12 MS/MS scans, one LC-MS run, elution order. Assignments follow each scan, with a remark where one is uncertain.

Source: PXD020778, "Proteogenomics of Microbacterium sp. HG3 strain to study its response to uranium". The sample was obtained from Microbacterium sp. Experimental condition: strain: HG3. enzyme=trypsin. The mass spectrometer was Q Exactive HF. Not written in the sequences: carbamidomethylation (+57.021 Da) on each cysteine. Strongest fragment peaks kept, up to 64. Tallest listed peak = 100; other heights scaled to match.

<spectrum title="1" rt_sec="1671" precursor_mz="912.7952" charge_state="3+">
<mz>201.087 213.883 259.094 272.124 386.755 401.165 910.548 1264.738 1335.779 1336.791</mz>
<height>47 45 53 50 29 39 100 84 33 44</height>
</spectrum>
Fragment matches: 910.548 [y9], 1264.738 [y12], 259.094 [internal EE], 272.124 [b3], 201.087 [internal AE], 1336.791 [y13 isotope], 401.165 [b4], 1335.779 [y13]
Putative peptide: AAEETTADAPVETDAPEKPAPLSAAKR
Chance of being right: 60%

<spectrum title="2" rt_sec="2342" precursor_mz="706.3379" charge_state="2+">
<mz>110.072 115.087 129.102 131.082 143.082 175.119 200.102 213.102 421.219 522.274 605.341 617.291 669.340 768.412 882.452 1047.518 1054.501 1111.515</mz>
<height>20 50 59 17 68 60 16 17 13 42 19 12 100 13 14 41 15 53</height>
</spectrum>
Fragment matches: 669.340 [y5], 143.082 [b2], 175.119 [y1], 1111.515 [y10], 115.087 [a2], 522.274 [y4], 1047.518 [y10-CH4SO], 605.341 [y5-CH4SO], 200.102 [b3], 1054.501 [y9], 882.452 [y7], 768.412 [y6], 421.219 [y3]
Putative peptide: AAGTGGDNVFTM(+15.99)VR
Chance of being right: 99%

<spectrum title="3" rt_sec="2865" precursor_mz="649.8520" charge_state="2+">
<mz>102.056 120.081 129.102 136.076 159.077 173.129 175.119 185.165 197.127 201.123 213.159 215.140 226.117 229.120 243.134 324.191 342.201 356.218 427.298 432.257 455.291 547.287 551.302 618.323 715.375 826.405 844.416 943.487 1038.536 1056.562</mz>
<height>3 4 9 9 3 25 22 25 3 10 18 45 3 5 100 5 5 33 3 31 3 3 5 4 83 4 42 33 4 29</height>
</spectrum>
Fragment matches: 243.134 [b2], 715.375 [y7], 215.140 [a2], 844.416 [y8], 356.218 [b3], 943.487 [y9], 432.257 [y4], 1056.562 [y10], 173.129 [internal TV-CO], 185.165 [internal LV-CO], 175.119 [y1], 213.159 [internal LV], 201.123 [internal TV], 342.201 [internal ELV], 229.120 [internal VE], 324.191 [internal ELV-H2O], 826.405 [y8-H2O], 618.323 [y6], 547.287 [y5], 455.291 [b4], 102.056 [E immonium], 159.077 [internal GT]
Putative peptide: IELVEPADGTVR
Chance of being right: 99%

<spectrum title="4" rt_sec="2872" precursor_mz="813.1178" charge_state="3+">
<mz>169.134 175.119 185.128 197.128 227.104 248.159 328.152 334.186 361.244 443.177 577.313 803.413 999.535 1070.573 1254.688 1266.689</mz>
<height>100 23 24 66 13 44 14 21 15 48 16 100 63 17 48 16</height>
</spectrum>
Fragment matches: 169.134 [internal PV-CO], 803.413 [y7], 197.128 [internal PV], 999.535 [y9], 443.177 [internal PETD], 248.159 [y2], 185.128 [b2], 334.186 [internal PVH], 1070.573 [y10], 577.313 [y5], 1266.689 [y12], 361.244 [y3], 328.152 [internal PET], 227.104 [internal PE]
Putative peptide: LAPVHESLRPAPVAPVPETDLTK
Chance of being right: 90%

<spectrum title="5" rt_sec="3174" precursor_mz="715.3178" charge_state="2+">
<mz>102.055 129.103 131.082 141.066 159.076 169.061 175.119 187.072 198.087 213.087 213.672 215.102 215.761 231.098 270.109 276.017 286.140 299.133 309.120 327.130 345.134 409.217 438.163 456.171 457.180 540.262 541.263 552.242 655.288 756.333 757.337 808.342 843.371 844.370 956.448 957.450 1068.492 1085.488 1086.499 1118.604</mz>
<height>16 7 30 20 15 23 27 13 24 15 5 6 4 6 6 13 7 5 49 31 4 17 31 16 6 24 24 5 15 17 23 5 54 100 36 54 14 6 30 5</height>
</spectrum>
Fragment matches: 843.371 [y7], 956.448 [y8], 327.130 [b4-H2O], 175.119 [y1], 540.262 [y4], 757.337 [b8-H2O], 169.061 [b2-H2O], 756.333 [y6], 409.217 [y3], 102.055 [a1], 456.171 [b5-H2O], 159.076 [a2], 213.087 [internal TE-H2O], 655.288 [y5], 187.072 [b2], 231.098 [internal TE], 1085.488 [y9], 345.134 [b4]
Putative peptide: EGGTELSTDMSFR
Chance of being right: 99%

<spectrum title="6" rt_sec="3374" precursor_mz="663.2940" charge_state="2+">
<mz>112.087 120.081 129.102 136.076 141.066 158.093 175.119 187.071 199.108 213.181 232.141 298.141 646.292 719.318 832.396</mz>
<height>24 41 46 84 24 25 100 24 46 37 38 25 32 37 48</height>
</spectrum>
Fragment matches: 175.119 [y1], 136.076 [Y immonium], 832.396 [y7], 232.141 [y2], 719.318 [y6], 158.093 [y1-NH3], 187.071 [b2], 112.087 [R-NH3 immonium]
Putative peptide: GEGSYLWDADGR
Chance of being right: 90%

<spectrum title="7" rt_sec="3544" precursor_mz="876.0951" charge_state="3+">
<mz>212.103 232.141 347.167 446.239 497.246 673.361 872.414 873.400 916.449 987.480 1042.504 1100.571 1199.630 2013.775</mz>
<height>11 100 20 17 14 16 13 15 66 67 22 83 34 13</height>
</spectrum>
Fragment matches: 232.141 [y2], 1100.571 [y10], 987.480 [y9], 916.449 [y8], 1199.630 [y11], 347.167 [y3], 446.239 [y4], 673.361 [y6], 872.414 [b7], 212.103 [internal PN]
Putative peptide: KSPVNWCPNDQTVLANEQVVDGR
Chance of being right: 90%

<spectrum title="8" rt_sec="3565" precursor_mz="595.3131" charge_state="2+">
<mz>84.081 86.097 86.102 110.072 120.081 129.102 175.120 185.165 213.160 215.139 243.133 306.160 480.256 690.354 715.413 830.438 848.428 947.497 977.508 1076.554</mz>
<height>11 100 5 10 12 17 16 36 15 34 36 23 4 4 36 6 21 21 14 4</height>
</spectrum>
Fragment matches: 86.097 [L/I immonium], 185.165 [internal VI-CO], 243.133 [b2], 215.139 [a2], 306.160 [y2], 947.497 [y9], 848.428 [y8], 175.120 [y1], 213.160 [internal VI], 1076.554 [y10], 690.354 [y6]
Putative peptide: IEVGTGVIDMR
Chance of being right: 90%

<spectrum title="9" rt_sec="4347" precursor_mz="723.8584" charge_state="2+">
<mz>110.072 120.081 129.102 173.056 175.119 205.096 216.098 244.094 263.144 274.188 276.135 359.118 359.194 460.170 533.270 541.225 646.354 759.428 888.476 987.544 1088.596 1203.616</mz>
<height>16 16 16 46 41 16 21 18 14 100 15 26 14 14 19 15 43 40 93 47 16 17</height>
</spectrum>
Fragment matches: 274.188 [y2], 888.476 [y8], 987.544 [y9], 173.056 [b2], 646.354 [y6], 175.119 [y1], 759.428 [y7], 359.118 [b4], 216.098 [a3], 533.270 [y5], 244.094 [b3], 1203.616 [y11], 1088.596 [y10], 541.225 [b6-H2O], 460.170 [b5]
Putative peptide: DGADTVELLSGDVR
Chance of being right: 99%

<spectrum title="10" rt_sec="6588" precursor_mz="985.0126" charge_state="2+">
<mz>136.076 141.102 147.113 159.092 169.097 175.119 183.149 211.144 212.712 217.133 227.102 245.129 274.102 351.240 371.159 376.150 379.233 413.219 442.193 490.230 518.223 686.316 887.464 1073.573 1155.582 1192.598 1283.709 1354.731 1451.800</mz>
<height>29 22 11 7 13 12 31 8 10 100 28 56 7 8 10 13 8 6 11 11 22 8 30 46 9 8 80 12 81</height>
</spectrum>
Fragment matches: 217.133 [internal PF-CO], 1451.800 [y13], 1283.709 [y11], 245.129 [internal PF], 1073.573 [y9], 183.149 [internal PI-CO], 887.464 [y7], 136.076 [Y immonium], 227.102 [internal EP], 141.102 [internal PA-CO], 518.223 [b5], 169.097 [internal PA], 1354.731 [y12], 147.113 [y1], 490.230 [a5], 371.159 [b4], 211.144 [internal PI], 686.316 [b7], 379.233 [internal PAPI], 274.102 [b3], 413.219 [internal PFPA]
Putative peptide: SGEPFPAPISVGYMYILK
Chance of being right: 90%

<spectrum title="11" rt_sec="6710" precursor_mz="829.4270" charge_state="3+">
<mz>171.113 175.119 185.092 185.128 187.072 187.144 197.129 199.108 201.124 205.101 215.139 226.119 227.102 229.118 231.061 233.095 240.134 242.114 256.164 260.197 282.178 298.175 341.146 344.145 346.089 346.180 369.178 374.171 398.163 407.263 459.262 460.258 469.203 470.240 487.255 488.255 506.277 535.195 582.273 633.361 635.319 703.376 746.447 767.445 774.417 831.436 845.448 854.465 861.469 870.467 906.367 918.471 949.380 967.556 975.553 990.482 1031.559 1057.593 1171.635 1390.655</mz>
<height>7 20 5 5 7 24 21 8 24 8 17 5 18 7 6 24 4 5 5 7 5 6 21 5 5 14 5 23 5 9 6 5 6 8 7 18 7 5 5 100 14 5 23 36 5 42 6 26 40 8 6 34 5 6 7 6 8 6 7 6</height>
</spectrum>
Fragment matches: 831.436 [y7], 767.445 [y7-CH4SO], 918.471 [y8], 233.095 [b2], 341.146 [internal PGAD], 175.119 [y1], 488.255 [b5], 635.319 [y5], 346.180 [b3], 1031.559 [y9], 205.101 [a2], 470.240 [b5-H2O], 506.277 [y4], 469.203 [internal PGADGA], 967.556 [y9-CH4SO], 298.175 [internal LSP], 256.164 [internal LAA], 460.258 [a5], 226.119 [internal PGA]
Putative peptide: TMLAALGLDTPGADGALSPVEALM(+15.99)R
Chance of being right: 90%

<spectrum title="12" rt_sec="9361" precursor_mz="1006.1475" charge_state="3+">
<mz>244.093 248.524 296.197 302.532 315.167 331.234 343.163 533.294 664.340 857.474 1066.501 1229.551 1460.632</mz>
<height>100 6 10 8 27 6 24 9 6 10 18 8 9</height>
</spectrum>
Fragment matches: 244.093 [b3], 315.167 [a4], 343.163 [b4], 1066.501 [y9], 296.197 [internal VPV], 533.294 [y5], 1460.632 [y13], 1229.551 [y10], 664.340 [y6], 331.234 [y3]
Putative peptide: DAGVPVVAFTELLEDGSSYSEWMSDAIK
Chance of being right: 90%